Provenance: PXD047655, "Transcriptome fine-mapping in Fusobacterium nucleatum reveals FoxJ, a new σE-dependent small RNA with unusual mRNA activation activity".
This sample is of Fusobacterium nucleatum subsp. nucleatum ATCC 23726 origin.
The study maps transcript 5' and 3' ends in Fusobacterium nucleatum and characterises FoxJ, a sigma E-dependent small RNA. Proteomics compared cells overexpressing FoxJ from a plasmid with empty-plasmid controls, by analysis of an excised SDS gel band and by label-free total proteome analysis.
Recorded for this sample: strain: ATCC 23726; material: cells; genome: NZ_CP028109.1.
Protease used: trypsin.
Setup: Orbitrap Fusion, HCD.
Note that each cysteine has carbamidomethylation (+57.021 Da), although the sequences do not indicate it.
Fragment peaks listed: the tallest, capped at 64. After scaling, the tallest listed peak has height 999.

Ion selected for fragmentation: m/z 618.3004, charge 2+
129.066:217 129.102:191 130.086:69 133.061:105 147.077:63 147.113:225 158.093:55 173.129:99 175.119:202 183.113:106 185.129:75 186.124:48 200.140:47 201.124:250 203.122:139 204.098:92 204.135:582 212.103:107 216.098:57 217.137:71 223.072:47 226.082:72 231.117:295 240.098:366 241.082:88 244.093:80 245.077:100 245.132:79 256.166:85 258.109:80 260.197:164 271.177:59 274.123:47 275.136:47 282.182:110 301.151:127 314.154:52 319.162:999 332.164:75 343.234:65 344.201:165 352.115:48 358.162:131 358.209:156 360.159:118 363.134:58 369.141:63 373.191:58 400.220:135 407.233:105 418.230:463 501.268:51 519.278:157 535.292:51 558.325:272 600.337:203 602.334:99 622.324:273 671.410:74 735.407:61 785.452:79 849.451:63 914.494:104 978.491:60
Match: EQENISQM[Oxidation]LK (near certain, 99%)
Elemental formula: C50H86N14O20S
Share of listed intensity explained: 28%
Backbone bonds with an ion: 8 of 9
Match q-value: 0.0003
Source protein: Outer membrane autotransporter barrel domain protein (HMPREF0397_1639, D5REK4)
Location: 59-68
Measured neutral mass: 1234.586 Da
Order not shown by the fragments: E1-Q2
Ions assigned:
  129.10 y(1)-H2O+
  130.09 y(1)-NH3+
  147.11 y(1)+
  240.10 b(2)-H2O+
  241.08 b(2)-NH3+
  258.11 b(2)+
  260.20 y(2)+
  343.23 y(3)-CH4SO+
  369.14 b(3)-H2O+
  407.23 y(3)+
  535.29 y(4)+
  558.33 y(5)-CH4SO+
  622.32 y(5)+
  671.41 y(6)-CH4SO+
  735.41 y(6)+
  785.45 y(7)-CH4SO+
  849.45 y(7)+
  914.49 y(8)-CH4SO+
  978.49 y(8)+